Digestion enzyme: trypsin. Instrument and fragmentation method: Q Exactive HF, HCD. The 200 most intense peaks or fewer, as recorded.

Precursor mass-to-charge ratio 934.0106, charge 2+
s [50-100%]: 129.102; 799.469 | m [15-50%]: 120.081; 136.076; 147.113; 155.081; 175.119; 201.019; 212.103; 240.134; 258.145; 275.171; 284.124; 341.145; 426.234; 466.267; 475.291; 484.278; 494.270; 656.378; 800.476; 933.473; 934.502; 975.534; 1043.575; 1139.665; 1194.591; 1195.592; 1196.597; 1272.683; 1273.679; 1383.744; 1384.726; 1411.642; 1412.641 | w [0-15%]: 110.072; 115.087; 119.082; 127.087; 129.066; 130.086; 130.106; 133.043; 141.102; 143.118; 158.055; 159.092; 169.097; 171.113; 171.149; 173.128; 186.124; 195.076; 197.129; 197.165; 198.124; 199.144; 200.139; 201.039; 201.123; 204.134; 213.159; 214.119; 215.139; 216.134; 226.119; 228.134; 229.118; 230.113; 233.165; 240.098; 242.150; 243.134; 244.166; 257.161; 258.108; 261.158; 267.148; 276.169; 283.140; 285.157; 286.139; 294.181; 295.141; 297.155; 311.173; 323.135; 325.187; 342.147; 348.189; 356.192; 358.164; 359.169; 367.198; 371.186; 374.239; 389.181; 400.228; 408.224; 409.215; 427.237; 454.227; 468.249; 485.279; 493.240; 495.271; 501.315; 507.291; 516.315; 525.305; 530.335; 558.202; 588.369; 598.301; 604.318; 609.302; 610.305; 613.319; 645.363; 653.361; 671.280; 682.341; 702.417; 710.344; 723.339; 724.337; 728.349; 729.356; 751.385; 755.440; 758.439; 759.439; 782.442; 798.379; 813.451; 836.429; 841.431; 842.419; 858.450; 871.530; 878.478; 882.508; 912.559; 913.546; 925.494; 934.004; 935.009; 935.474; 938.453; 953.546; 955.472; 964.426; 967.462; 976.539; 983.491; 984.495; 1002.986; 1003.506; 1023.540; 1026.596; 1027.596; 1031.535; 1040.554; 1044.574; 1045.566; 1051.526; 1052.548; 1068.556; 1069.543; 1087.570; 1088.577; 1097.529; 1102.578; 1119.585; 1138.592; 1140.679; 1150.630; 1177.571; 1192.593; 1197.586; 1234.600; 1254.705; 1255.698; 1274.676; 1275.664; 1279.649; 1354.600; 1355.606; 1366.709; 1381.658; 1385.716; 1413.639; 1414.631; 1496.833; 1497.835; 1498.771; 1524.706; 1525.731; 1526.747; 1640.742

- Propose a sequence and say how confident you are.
  [Acetyl]-AEKLEDLNLPNLTVQK - 0.99

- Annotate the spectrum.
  [(129.102, "y1-18"), (130.086, "y1-17"), (130.106, "y1-18 13C"), (147.113, "y1"), (257.161, "y2-18"), (258.145, "y2-17"), (275.171, "y2"), (325.187, "int NLP"), (358.164, "int LED"), (371.186, "b3"), (374.239, "y3"), (426.234, "int PNLT"), (427.237, "int PNLT 13C"), (466.267, "b4-18"), (475.291, "y4"), (484.278, "b4"), (485.279, "b4 13C"), (525.305, "int PNLTV"), (588.369, "y5"), (613.319, "b5"), (653.361, "int PNLTVQ"), (702.417, "y6"), (710.344, "b6-18"), (728.349, "b6"), (729.356, "b6 13C"), (782.442, "y7-17"), (799.469, "y7"), (800.476, "y7 13C"), (841.431, "b7"), (912.559, "y8"), (925.494, "p-17^2"), (938.453, "b8-17"), (955.472, "b8"), (1026.596, "y9"), (1027.596, "y9 13C"), (1051.526, "b9-17"), (1068.556, "b9"), (1139.665, "y10"), (1254.705, "y11"), (1255.698, "y11 13C"), (1279.649, "b11"), (1366.709, "y12-17"), (1383.744, "y12"), (1496.833, "y13"), (1497.835, "y13 13C")]

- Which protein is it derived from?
  DNA polymerase epsilon subunit 3 (GEV33_010662, A0A8J6HCW6), residues 2 to 17.

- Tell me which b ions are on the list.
  b3, b4, b5, b6, b7, b8, b9 and b11.

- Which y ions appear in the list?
  y1, y2, y3, y4, y5, y6, y7, y8, y9, y10, y11, y12 and y13.